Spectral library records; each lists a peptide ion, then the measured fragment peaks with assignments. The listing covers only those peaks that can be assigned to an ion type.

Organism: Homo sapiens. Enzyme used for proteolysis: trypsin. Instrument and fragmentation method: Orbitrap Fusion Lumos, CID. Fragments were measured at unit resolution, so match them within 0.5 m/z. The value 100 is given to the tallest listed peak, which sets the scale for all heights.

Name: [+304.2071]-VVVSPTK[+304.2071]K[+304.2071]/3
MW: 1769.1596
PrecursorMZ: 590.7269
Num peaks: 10
404.37 63 b1
405.38 15 b1 iso1
451.37 22 y1
503.50 30 b2
541.58 66 y4²⁺
602.45 48 b3
634.59 39 y6²⁺
660.49 23 b7²⁺
684.08 100 y7²⁺
689.58 27 b4
Conf.: secure, 99%